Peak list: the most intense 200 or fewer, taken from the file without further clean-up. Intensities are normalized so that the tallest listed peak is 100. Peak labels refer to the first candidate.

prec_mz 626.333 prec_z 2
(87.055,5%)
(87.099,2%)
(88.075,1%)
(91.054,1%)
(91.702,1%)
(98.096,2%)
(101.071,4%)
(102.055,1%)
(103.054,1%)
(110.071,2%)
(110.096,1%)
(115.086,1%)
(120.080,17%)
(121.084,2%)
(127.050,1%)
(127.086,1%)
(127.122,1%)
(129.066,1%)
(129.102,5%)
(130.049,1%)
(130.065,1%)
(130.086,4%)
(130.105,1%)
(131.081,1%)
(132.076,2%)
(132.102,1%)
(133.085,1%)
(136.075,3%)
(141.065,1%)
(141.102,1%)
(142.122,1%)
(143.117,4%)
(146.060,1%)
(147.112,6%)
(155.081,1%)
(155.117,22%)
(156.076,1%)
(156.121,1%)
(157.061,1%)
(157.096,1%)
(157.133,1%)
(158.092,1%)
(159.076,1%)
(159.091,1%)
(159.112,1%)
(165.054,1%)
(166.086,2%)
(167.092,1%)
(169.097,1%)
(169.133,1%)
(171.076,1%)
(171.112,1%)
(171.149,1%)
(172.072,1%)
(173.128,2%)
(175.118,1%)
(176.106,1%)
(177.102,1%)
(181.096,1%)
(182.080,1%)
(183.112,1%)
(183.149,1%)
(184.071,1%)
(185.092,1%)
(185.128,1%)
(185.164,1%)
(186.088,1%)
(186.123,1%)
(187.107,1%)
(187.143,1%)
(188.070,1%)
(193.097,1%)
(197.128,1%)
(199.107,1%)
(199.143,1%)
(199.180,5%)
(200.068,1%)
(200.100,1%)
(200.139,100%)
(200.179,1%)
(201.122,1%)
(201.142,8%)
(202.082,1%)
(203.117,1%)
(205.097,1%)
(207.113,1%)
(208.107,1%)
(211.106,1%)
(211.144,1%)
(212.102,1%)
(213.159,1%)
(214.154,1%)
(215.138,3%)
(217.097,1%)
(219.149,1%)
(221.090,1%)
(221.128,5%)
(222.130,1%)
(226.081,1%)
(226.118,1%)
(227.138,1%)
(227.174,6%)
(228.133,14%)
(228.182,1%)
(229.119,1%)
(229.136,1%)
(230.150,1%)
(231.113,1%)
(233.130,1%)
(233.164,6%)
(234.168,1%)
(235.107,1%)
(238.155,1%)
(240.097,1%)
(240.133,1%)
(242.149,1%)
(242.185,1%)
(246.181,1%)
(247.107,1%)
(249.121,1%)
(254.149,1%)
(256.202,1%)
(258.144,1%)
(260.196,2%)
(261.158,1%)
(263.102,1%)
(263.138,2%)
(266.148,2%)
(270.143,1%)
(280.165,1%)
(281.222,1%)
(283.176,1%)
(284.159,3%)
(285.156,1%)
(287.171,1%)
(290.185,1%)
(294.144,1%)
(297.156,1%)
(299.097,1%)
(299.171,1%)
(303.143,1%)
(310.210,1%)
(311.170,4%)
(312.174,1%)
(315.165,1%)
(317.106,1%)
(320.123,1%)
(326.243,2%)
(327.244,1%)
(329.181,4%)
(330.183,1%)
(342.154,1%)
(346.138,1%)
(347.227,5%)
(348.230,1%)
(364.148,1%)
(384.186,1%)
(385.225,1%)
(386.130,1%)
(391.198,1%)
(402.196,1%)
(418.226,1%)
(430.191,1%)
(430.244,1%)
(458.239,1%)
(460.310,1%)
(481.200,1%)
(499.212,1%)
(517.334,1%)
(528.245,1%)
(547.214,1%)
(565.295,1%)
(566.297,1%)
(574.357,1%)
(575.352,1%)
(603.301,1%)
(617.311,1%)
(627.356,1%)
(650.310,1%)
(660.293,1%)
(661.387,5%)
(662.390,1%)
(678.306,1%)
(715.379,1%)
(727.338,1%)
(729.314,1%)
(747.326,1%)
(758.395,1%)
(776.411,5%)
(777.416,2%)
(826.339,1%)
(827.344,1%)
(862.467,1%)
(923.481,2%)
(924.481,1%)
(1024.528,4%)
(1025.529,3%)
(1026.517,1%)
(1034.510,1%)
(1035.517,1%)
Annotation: 147.11 -> y1, 260.20 -> y2, 347.23 -> y3, 460.31 -> y4, 517.33 -> y5, 574.36 -> y6, 661.39 -> y7, 776.41 -> y8, 923.48 -> y9, 1024.53 -> y10, 228.13 -> b2, 329.18 -> b3, 678.31 -> b6, 129.10 -> y1-H2O, 130.09 -> y1-NH3, 242.19 -> y2-H2O, 758.40 -> y8-H2O, 311.17 -> b3-H2O, 458.24 -> b4-H2O, 660.29 -> b6-H2O, 87.06 -> a1, 200.14 -> a2, 650.31 -> a6, 143.12 -> int(GI-CO), 171.11 -> int(GI), 173.13 -> int(IS-CO), 183.11 -> int(IS-H2O), 184.07 -> int(SGG-H2O), 187.14 -> int(IT-CO), 197.13 -> int(IT-H2O), 201.12 -> int(IS), 202.08 -> int(SGG), 215.14 -> int(IT), 221.13 -> int(TF-CO), 231.11 -> int(TF-H2O), 235.11 -> int(FD-CO), 240.13 -> int(GIS-H2O), 249.12 -> int(TF), 258.14 -> int(GIS), 263.10 -> int(FD), 315.17 -> int(SGGI), 317.11 -> int(DSGG), 346.14 -> int(TFD-H2O), 364.15 -> int(TFD), 120.08 -> imm. F, 121.08 -> imm. F 13C, 201.14 -> a2 13C, 222.13 -> int(TF-CO) 13C, 229.14 -> b2 13C, 312.17 -> b3-H2O 13C, 330.18 -> b3 13C, 348.23 -> y3 13C, 662.39 -> y7 13C, 777.42 -> y8 13C, 924.48 -> y9 13C, 1025.53 -> y10 13C
Possible sequences:
* (+57.02)-GITFDSGGISIK | likely
Precursor neutral mass: 1250.651 Da

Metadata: Enzyme used for proteolysis: trypsin. Spectra were acquired by HCD fragmentation.